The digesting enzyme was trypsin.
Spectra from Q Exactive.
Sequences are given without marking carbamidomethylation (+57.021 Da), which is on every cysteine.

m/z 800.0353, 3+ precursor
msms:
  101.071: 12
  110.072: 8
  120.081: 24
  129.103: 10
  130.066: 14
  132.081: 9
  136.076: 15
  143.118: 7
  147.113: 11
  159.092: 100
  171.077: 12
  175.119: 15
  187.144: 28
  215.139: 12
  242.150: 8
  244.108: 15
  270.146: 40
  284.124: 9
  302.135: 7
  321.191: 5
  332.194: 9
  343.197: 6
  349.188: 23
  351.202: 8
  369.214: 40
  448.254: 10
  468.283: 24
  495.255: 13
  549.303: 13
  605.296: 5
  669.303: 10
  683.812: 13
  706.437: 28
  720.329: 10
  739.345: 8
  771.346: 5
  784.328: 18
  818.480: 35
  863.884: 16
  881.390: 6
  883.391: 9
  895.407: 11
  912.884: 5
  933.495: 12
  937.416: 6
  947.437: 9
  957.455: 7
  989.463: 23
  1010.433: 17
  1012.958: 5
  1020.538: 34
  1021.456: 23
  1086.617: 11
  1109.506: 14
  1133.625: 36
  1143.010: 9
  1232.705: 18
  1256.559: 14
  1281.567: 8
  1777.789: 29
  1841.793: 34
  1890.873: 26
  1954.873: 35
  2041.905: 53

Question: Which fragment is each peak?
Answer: [(110.07, "imm(H)"), (120.08, "imm(F)"), (143.12, "a2"), (159.09, "imm(W)"), (175.12, "y1"), (669.30, "y5"), (720.33, "y6-64"), (739.35, "y12-64(2+)"), (771.35, "y12(2+)"), (784.33, "y6"), (863.88, "y14(2+)"), (883.39, "y7"), (912.88, "y15-17(2+)"), (989.46, "y17-64(2+)"), (1021.46, "y17(2+)"), (1143.01, "y19(2+)"), (1281.57, "y10"), (1777.79, "y15-64"), (1841.79, "y15"), (1890.87, "y16-64"), (1954.87, "y16"), (2041.91, "y17")]

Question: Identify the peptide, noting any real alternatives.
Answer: IGWSLDNAM(ox)IFNHVDAFM(ox)ER 99%

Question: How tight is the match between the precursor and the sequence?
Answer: The mass error is -1.7 ppm, as the calculated m/z is 800.0367.